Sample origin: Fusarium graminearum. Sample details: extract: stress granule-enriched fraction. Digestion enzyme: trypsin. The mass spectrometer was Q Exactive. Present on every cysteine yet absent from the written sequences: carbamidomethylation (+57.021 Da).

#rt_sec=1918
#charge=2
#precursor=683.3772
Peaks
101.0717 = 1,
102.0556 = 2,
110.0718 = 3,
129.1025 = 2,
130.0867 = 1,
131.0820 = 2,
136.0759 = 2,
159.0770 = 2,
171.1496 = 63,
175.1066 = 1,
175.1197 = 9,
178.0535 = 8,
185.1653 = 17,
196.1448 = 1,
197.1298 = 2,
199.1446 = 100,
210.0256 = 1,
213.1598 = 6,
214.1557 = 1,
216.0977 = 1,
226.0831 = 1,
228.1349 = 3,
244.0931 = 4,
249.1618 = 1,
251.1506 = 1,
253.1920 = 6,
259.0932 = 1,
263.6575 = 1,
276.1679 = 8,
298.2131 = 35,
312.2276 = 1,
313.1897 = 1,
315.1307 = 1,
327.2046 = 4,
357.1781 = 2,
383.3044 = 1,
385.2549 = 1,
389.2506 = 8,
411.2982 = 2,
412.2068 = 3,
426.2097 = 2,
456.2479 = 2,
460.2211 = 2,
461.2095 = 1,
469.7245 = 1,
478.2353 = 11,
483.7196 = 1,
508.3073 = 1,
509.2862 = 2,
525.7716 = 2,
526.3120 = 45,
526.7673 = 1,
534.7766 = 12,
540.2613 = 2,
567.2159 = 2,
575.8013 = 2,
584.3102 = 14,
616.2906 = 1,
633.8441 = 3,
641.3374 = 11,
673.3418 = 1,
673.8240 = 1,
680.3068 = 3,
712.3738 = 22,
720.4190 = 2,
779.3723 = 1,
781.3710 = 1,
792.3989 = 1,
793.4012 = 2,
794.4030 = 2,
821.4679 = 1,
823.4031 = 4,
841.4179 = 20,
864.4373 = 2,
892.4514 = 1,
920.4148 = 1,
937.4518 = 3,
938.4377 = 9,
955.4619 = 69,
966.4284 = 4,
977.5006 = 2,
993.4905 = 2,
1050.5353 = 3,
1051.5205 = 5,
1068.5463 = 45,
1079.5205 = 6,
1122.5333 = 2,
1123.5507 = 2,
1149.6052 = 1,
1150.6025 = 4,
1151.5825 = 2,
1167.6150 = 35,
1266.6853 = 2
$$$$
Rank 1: VVVINEADHLTR (firm)
Mods: none; Molecular formula: C59H100N18O19; Error: -1.0 ppm; Bonds covered: 11 of 11; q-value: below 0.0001; From protein: Replication factor C subunit 5 (FUG_LOCUS431687, A0A2H3FDZ2); Order not fixed by the main ion series: none
Ions assigned:
175.1197	y1
276.1679	y2
389.2506	y3
526.3120	y4
641.3374	y5
712.3738	y6
841.4179	y7
955.4619	y8
478.2353	y8++
1068.5463	y9
534.7766	y9++
1167.6150	y10
584.3102	y10++
1266.6853	y11
633.8441	y11++
199.1446	b2
298.2131	b3
411.2982	b4
977.5006	b9
509.2862	y4-NH3
823.4031	y7-H2O
412.2068	y7-H2O++
937.4518	y8-H2O
938.4377	y8-NH3
469.7245	y8-NH3++
1050.5353	y9-H2O
1051.5205	y9-NH3
525.7716	y9-H2O++
1149.6052	y10-H2O
575.8013	y10-NH3++
171.1496	a2
383.3044	a4
185.1653	internal VI-CO
213.1598	internal VI
216.0977	internal NE-CO
226.0831	internal NE-H2O
228.1349	internal IN
244.0931	internal NE
251.1506	internal HL
312.2276	internal VVI
315.1307	internal NEA
327.2046	internal VIN
357.1781	internal INE
456.2479	internal VINE
102.0556	immonium E
110.0718	immonium H